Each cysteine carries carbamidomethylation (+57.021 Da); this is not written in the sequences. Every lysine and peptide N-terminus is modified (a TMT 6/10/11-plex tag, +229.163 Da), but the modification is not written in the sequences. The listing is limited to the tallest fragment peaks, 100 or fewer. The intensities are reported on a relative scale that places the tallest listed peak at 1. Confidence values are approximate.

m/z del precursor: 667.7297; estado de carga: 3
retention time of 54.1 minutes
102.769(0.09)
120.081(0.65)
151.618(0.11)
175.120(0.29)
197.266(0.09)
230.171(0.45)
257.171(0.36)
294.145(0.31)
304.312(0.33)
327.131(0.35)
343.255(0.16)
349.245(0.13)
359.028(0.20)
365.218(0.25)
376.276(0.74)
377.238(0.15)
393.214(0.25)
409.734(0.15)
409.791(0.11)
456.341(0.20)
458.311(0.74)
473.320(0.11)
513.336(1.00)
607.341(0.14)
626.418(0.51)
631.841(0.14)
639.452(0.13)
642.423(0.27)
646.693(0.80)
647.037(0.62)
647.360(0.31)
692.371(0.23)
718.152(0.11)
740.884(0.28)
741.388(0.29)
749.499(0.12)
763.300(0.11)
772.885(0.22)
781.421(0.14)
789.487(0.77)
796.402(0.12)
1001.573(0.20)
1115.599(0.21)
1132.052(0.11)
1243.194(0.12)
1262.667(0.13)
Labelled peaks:
m/z 513.336: y2
m/z 789.487: b4
m/z 376.276: y1
m/z 120.081: imm F
m/z 626.418: y3
m/z 230.171: whole tag
m/z 257.171: y2^2+
m/z 327.131: int PDN
m/z 642.423: b3
m/z 1115.599: b7
m/z 456.341: b2
m/z 1001.573: b6
m/z 343.255: b1
m/z 1262.667: b8
Shortlist:
#1 IIWFPDNFLIHK: secure, 99%
Modified residues: only the fixed ones
Theoretical neutral mass: 2000.1653 Da
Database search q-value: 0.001
Protein: WASH complex subunit 4 (Washc4, A0ABK0LHS6)
Location: 356-367
Taxon: Rattus norvegicus
Neutral mass: 2000.167 Da
Order not fixed by the main ion series: P5-D6

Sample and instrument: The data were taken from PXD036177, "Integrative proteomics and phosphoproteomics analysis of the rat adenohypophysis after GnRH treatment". Organism: Rattus norvegicus. Sample conditions: material: adenohypophysis; multiplexed conditions: negative control and GnRH (gonadorelin) treated. The protein sample was treated with trypsin for digestion. MS instrument: Q Exactive HF | fragmentation: HCD.